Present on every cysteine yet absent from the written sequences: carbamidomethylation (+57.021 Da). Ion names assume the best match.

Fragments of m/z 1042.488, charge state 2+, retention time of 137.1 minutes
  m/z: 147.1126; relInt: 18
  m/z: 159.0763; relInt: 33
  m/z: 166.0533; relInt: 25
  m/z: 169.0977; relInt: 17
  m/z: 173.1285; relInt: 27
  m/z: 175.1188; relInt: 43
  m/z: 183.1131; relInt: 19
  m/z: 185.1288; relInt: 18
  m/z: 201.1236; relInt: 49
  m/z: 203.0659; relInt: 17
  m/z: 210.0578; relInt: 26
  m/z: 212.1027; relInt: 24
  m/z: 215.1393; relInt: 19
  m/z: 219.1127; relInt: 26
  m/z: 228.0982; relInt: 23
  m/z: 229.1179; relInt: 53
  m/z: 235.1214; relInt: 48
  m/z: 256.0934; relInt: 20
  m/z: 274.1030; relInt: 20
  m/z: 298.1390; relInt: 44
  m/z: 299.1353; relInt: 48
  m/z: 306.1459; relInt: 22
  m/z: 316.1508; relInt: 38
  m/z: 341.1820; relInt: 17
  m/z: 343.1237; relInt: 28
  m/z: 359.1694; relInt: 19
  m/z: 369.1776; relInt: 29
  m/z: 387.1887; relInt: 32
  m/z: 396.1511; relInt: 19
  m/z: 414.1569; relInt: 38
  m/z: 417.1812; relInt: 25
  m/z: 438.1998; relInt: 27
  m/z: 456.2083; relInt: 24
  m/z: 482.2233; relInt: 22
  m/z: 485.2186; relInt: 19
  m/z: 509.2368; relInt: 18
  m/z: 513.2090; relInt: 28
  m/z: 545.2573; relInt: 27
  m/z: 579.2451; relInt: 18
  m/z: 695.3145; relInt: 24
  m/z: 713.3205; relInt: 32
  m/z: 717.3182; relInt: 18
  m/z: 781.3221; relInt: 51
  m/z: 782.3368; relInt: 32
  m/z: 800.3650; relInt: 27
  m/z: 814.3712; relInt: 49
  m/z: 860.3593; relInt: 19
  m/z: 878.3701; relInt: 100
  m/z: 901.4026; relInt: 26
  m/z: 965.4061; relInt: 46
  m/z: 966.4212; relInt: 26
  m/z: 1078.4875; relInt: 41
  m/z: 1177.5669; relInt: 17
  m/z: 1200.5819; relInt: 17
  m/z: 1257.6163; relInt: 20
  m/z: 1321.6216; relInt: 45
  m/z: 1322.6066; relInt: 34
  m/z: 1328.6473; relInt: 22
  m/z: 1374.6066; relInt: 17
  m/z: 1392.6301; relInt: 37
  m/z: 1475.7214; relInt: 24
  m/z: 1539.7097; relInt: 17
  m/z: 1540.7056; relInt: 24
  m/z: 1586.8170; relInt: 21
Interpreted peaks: 166.0533 y1, 781.3221 y6, 878.3701 y7, 965.4061 y8, 1078.4875 y9, 1177.5669 y10, 1321.6216 y12, 1392.6301 y13, 1539.7097 y14, 229.1179 b2, 316.1508 b3, 387.1887 b4, 545.2573 b6, 215.1393 y2-CH4SO, 717.3182 y6-CH4SO, 814.3712 y7-CH4SO, 860.3593 y7-H2O, 901.4026 y8-CH4SO, 1257.6163 y12-CH4SO, 1328.6473 y13-CH4SO, 1475.7214 y14-CH4SO, 298.1390 b3-H2O, 369.1776 b4-H2O, 456.2083 b5-H2O, 201.1236 a2, 256.0934 internal DSA-H2O, 274.1030 internal DSA, 306.1459 internal SAF, 485.2186 internal SPHY, 513.2090 internal PHYD, 1540.7056 y14 13C
Proposed peptide: LDSASAFAGSVISPHYDSLM[+15.9949]
Match confidence: 95%
PTMs: oxidation on M20 | Elemental formula: C91H138N22O32S | Cleavages seen: 12 of 19 | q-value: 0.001 | Termini: one end was not made by the enzyme | Order not fixed by the main ion series: L1-D2, S5-A6, G9-S10, H15-L19

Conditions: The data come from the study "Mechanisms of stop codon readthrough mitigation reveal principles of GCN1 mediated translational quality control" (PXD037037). Species listed for the study: Caenorhabditis elegans and Homo sapiens. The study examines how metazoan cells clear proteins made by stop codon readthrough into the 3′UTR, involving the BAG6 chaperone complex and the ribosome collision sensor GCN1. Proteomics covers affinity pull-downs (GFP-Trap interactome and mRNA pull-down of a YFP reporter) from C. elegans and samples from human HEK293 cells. Proteins were proteolysed with trypsin. These are HCD spectra acquired on Q Exactive HF.